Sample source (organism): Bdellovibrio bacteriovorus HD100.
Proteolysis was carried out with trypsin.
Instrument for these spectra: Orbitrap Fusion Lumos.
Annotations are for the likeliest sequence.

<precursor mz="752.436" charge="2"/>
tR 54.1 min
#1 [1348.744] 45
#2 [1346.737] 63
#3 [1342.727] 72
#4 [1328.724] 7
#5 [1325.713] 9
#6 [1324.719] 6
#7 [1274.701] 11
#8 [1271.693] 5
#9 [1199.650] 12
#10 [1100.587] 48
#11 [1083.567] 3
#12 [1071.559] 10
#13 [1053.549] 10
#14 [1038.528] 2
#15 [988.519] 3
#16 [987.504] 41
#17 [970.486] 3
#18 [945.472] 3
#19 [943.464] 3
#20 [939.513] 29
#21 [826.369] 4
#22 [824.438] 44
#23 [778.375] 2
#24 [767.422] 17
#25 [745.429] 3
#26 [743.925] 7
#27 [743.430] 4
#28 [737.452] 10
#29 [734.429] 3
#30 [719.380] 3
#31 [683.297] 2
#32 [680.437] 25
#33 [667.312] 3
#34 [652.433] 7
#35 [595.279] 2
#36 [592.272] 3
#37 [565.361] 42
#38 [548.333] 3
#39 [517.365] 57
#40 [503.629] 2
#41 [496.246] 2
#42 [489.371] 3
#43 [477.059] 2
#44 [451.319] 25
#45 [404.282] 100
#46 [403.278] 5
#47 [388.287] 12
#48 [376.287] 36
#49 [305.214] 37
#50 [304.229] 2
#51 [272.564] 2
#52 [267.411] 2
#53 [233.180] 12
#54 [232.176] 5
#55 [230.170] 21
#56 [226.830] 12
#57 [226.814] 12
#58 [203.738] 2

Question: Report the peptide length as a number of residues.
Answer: Residue count: 8.

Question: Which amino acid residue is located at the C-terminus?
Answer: The residue is lysine (K).

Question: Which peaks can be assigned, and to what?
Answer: 404.282 -> b1, 517.365 -> b2, 1100.587 -> y7, 824.438 -> y5, 565.361 -> y2, 987.504 -> y6, 305.214 -> intact tag, 376.287 -> a1, 939.513 -> b6, 451.319 -> y1, 767.422 -> y4, 737.452 -> b4, 1053.549 -> b7, 743.925 -> precursor-NH3++, 652.433 -> a3, 743.430 -> precursor-H2O++, 1083.567 -> y7-NH3, 548.333 -> y2-NH3, 489.371 -> a2, 970.486 -> y6-NH3

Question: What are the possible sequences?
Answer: (tmtpro)-VLYGSDNK(tmtpro) [secure, 99%]

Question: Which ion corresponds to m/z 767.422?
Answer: The ion at m/z 767.422 is y4, corresponding to the last 4 residues (SDNK), charge 1+.

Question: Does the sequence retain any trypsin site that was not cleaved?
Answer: No, none.